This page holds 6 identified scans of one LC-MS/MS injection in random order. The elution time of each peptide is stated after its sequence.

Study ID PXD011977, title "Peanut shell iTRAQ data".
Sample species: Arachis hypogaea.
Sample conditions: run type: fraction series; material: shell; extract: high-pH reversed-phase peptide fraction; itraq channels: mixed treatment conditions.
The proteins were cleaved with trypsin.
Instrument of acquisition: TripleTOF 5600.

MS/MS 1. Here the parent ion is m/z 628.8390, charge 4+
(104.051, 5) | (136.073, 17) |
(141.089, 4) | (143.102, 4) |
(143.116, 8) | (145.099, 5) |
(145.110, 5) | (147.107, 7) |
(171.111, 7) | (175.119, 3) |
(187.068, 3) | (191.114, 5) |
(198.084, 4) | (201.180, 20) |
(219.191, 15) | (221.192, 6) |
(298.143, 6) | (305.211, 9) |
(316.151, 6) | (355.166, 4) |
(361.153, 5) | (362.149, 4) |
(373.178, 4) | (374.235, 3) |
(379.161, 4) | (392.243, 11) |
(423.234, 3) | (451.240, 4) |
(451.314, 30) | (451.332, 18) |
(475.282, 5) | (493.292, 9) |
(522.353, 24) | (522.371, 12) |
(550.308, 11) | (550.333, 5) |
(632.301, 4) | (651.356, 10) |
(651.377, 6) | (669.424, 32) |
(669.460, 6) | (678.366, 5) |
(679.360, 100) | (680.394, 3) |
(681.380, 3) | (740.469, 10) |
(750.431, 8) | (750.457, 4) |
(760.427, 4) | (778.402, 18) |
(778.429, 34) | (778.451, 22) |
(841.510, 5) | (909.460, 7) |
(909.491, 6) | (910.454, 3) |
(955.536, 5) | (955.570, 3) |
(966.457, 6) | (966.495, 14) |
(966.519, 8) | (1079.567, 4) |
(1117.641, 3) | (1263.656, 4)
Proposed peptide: [iTRAQ8plex]-STGEVMGIDSLYNTAFAK[iTRAQ8plex], 99%
Interpreted peaks:
mz,ion
104.051,imm. M
136.073,imm. Y
143.116,int GI-CO
171.111,int GI
305.211,whole tag
316.151,int IDS
379.161,int YNT
392.243,b1+
451.314,y1+
475.282,b2-H2O+
493.292,b2+
522.353,y2+
550.308,b3+
651.356,y9-NH3++
669.424,y3+
679.360,b4+
740.469,y4+
750.431,a5+
760.427,b5-H2O+
778.429,b5+
841.510,y5+
909.460,b6+
955.536,y6+
966.495,b7+
1079.567,b8+
RT: 41.9 min

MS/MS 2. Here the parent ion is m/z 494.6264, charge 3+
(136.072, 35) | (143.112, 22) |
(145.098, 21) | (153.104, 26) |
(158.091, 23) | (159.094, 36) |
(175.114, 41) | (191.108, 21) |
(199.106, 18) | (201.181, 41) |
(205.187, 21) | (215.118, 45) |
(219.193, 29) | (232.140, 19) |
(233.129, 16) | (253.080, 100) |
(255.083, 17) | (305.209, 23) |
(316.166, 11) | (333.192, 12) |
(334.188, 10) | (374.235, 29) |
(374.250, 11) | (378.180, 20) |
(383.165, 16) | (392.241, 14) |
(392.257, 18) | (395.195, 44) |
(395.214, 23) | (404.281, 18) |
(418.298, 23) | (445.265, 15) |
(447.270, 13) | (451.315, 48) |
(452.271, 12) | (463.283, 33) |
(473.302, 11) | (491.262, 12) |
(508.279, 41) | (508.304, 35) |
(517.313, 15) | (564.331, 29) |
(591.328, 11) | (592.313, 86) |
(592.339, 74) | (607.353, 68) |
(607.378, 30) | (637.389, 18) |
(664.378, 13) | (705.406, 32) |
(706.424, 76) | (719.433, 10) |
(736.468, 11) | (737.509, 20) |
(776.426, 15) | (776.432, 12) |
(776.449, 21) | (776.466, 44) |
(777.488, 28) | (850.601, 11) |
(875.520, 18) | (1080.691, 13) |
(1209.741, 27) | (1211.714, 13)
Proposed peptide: [iTRAQ8plex]-SAEIAVVLYGR, 99%
Interpreted peaks:
mz,ion
158.091,y1-NH3+
215.118,y2-NH3+
232.140,y2+
378.180,y3-NH3+
392.241,b1+
445.265,b2-H2O+
463.283,b2+
491.262,y4-NH3+
508.279,y4+
564.331,a3+
592.313,b3+
607.353,y5+
705.406,b4+
706.424,y6+
776.449,b5+
875.520,b6+
RT: 34.5 min

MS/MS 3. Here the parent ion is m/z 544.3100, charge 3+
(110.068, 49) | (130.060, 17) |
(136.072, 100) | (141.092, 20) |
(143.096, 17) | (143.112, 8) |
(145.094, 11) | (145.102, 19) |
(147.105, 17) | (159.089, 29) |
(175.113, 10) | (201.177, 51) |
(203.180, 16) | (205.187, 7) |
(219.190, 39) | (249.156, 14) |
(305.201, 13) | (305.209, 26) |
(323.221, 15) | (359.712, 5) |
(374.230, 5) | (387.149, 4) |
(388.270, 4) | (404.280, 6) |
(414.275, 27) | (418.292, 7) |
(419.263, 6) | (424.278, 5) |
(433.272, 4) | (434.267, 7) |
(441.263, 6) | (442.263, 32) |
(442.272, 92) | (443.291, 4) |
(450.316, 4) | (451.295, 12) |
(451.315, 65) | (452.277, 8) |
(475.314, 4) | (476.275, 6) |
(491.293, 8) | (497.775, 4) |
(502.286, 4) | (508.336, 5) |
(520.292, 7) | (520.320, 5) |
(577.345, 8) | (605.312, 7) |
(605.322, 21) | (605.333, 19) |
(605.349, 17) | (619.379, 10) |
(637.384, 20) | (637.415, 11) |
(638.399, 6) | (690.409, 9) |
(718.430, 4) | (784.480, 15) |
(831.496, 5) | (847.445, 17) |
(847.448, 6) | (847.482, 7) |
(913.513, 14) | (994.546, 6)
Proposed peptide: [iTRAQ8plex]-HYIEFWK[iTRAQ8plex], 99%
Interpreted peaks:
mz,ion
159.089,imm. W
359.712,b3++
414.275,a1+
442.272,b1+
451.315,y1+
497.775,b5++
577.345,a2+
605.333,b2+
718.430,b3+
784.480,y3+
847.448,b4+
913.513,y4+
994.546,b5+
RT: 25.8 min

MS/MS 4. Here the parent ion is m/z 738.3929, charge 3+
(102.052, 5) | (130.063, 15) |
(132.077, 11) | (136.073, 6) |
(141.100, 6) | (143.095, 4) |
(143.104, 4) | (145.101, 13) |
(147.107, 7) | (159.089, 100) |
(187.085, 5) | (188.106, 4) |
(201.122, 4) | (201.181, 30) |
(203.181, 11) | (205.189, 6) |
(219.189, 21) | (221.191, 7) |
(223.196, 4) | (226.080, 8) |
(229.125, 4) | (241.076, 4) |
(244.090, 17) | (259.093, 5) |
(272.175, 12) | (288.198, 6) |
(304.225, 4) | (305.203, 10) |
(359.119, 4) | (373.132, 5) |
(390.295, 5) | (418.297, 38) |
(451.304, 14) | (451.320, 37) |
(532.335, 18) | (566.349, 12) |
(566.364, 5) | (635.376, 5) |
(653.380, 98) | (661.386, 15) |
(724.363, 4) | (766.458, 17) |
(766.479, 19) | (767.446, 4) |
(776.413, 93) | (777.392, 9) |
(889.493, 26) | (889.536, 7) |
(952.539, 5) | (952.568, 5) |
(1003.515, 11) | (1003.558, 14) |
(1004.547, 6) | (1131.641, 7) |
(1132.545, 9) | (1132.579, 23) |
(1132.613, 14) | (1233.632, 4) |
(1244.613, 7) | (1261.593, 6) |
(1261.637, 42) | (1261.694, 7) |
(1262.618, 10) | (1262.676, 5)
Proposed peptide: [iTRAQ8plex]-LNEDINEEWISDK[iTRAQ8plex], 99%
Interpreted peaks:
mz,ion
159.089,imm. W
201.122,int IS
259.093,int EE
359.119,int NED
390.295,a1+
418.297,b1+
451.320,y1+
532.335,b2+
566.349,y2+
635.376,y3-H2O+
653.380,y3+
661.386,b3+
766.458,y4+
776.413,b4+
889.493,b5+
952.539,y5+
1132.579,b7+
1233.632,a8+
1244.613,b8-NH3+
1261.637,b8+
RT: 31.3 min

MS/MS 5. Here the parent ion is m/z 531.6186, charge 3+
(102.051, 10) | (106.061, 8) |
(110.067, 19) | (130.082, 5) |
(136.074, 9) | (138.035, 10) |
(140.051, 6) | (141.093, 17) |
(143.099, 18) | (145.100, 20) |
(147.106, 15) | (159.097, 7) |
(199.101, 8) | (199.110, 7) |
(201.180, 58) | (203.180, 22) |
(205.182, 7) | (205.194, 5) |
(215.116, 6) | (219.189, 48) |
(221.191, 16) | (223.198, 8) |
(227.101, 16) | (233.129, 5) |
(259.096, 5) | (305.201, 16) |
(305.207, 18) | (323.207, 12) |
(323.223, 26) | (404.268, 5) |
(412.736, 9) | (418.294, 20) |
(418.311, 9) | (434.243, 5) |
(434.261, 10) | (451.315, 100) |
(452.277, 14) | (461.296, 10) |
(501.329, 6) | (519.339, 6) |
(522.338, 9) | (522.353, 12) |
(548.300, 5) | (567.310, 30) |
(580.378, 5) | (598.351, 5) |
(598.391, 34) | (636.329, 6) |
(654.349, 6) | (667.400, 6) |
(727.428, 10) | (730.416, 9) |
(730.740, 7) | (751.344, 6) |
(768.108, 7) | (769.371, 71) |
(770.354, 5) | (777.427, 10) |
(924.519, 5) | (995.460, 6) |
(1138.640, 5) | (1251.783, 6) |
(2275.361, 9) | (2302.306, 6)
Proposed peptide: [iTRAQ8plex]-FDSDPEFK[iTRAQ8plex], 99%
Interpreted peaks:
mz,ion
451.315,y1+
452.277,b1+
567.310,b2+
580.378,y2-H2O+
598.391,y2+
636.329,b3-H2O+
654.349,b3+
727.428,y3+
751.344,b4-H2O+
769.371,b4+
995.460,b6+
RT: 17.8 min

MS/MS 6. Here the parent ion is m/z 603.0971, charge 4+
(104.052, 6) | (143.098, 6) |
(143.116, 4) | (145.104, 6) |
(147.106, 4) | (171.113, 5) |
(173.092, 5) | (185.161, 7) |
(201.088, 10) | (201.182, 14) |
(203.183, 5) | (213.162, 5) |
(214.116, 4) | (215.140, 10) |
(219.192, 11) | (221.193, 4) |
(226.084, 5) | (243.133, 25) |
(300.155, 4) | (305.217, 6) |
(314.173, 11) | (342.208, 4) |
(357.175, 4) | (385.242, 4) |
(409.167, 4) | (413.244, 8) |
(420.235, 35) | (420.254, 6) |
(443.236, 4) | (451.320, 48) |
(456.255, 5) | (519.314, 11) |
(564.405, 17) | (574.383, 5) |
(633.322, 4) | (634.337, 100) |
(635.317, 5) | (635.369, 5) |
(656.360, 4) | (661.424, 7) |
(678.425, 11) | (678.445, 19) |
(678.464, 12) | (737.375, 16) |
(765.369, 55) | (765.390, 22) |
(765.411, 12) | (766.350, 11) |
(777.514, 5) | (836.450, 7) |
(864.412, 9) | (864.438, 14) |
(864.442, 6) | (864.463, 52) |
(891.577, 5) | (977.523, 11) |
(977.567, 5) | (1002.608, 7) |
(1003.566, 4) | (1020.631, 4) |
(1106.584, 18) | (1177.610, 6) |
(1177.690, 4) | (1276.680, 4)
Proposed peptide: [iTRAQ8plex]-DVDMVIEAVIENVNLK[iTRAQ8plex], 99%
Interpreted peaks:
mz,ion
104.052,imm. M
171.113,int AV
173.092,int EA-CO
201.088,int EA
213.162,int VI
215.140,int IE-CO
243.133,int IE
300.155,int EAV
314.173,int IEA
357.175,int IEN
420.235,b1+
451.320,y1+
519.314,b2+
564.405,y2+
634.337,b3+
661.424,y3-NH3+
678.445,y3+
765.369,b4+
777.514,y4+
836.450,a5+
864.442,b5+
977.523,b6+
1002.608,y6-H2O+
1003.566,y6-NH3+
1106.584,b7+
1177.610,b8+
1276.680,b9+
RT: 60.0 min